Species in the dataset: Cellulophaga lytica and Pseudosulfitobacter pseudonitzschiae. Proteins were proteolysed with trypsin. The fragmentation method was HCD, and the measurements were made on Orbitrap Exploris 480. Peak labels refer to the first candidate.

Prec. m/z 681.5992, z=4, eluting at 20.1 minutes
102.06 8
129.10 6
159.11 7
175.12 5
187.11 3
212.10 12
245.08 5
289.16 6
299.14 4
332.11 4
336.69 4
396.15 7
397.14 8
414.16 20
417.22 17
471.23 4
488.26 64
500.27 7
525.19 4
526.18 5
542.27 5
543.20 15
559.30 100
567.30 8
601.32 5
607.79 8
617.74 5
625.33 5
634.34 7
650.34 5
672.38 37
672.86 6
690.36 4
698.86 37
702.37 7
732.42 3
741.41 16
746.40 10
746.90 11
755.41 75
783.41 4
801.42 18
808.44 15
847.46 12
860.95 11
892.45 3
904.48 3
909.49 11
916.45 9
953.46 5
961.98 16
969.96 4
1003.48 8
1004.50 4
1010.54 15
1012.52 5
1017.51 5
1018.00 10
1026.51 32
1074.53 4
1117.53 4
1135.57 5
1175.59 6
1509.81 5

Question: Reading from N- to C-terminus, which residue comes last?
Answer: Arginine [R].

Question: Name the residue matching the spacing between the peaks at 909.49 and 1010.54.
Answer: The distance between the peaks is 101.05, which fits the residue mass of threonine (T), 101.05.

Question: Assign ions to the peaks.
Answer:
- y1 +R, 175.12
- y2 +N, 289.16
- y3 +Q, 417.22
- y4 +A, 488.26
- y5 +A, 559.30
- y6 +L, 672.38
- y6²⁺, 336.69
- y7 +E, 801.42
- y8 +D, 916.45
- y9 +S, 1003.48
- y10 +N, 1117.53
- y11²⁺ +P, 607.79
- b5, 567.30
- b7 +LQ, 808.44
- b8 +T, 909.49
- b9 +T, 1010.54
- b11²⁺ +KE, 634.34
- b12²⁺ +E, 698.86
- b13 +I, 1509.81
- b13²⁺, 755.41
- b15²⁺ +PN, 860.95
- b16²⁺ +S, 904.48
- b17²⁺ +D, 961.98
- b18²⁺ +E, 1026.51
- y4-NH3, 471.23
- y5-NH3, 542.27
- y7-H2O, 783.41
- b13-H2O²⁺, 746.40
- b13-NH3²⁺, 746.90
- b18-H2O²⁺, 1017.51
- b18-NH3²⁺, 1018.00
- b19-NH3²⁺, 1074.53
- PN internal, 212.10
- DE internal, 245.08
- PNS internal, 299.14
- SDE internal, 332.11
- PNSD internal, 414.16
- KEEI internal, 500.27
- PNSDE internal, 543.20
- E immonium, 102.06

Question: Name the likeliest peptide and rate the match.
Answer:
- RPQANLQTTKEEIPNSDELAAQNR, 99%

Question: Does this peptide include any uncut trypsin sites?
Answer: 1, after K10.